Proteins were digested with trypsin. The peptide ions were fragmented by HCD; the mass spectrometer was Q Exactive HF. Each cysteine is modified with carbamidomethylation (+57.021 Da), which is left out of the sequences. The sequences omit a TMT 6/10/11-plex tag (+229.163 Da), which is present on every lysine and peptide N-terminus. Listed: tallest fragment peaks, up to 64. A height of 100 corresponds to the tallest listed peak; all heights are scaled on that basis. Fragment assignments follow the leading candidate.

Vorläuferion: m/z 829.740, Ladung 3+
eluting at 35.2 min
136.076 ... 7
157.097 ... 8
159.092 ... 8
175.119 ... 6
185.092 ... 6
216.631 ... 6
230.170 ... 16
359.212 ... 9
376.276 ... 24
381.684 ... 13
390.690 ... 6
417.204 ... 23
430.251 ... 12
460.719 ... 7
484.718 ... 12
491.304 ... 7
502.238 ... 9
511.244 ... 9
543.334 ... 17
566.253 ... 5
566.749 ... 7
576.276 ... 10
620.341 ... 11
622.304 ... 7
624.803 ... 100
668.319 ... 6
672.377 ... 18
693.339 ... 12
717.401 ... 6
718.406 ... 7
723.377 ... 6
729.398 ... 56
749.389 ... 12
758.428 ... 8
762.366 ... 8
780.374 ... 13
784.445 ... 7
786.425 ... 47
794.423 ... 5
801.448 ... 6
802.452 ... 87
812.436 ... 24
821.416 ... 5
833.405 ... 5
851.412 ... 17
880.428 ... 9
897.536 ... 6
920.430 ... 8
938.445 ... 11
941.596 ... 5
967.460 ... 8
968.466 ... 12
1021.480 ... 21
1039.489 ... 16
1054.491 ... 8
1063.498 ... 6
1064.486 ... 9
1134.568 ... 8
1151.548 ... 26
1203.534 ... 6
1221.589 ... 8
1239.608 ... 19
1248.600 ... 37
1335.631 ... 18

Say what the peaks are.
376.28 -> y1; 491.30 -> y2; 620.34 -> y3; 749.39 -> y4; 880.43 -> y5; 967.46 -> y6; 1054.49 -> y7; 1151.55 -> y8; 576.28 -> y8++; 1248.60 -> y9; 624.80 -> y9++; 1335.63 -> y10; 668.32 -> y10++; 622.30 -> b3; 693.34 -> b4; 780.37 -> b5; 851.41 -> b6; 938.45 -> b7; 1039.49 -> b8; 1239.61 -> b10; 1063.50 -> y18-NH3++; 762.37 -> b5-H2O; 833.41 -> b6-H2O; 920.43 -> b7-H2O; 1021.48 -> b8-H2O; 1134.57 -> b9-H2O; 1221.59 -> b10-H2O; 157.10 -> SP-CO internal; 185.09 -> SP internal; 136.08 -> immonium Y; 230.17 -> whole tag

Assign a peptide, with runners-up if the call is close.
DYNASASTISPPSSMEEDK (prob. 0.99)